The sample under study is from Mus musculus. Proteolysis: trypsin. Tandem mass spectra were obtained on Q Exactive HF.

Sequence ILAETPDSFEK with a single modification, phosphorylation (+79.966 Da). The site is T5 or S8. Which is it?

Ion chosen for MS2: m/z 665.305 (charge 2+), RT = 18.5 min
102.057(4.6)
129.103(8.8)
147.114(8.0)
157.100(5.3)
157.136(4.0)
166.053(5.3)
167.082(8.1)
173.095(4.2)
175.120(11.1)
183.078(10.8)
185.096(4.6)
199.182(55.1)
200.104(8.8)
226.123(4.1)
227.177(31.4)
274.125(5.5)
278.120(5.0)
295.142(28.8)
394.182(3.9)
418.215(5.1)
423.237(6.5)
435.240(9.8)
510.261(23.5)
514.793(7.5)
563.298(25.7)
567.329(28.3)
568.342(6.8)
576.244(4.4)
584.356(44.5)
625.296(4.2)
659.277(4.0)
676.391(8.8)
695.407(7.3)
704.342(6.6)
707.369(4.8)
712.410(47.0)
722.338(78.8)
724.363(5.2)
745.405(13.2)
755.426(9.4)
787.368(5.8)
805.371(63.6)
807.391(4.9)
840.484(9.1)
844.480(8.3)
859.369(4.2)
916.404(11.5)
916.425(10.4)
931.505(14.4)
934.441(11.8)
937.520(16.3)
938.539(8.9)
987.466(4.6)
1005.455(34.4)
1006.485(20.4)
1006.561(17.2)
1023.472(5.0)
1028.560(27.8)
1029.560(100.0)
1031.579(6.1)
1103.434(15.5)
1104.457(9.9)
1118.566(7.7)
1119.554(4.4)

T5 is the site: ILAET(ph)PDSFEK. A fit to y4 at 510.261, y5 at 625.296 and y6 at 722.338 is obtained with T5 and not with S8.

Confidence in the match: confident
Marked peaks:
102.057 imm(E)
129.103 y1-18
147.114 y1
199.182 a2
227.177 b2
510.261 y4
625.296 y5
704.342 y6-18
722.338 y6
805.371 y7-98
1005.455 y9-98
1103.434 y9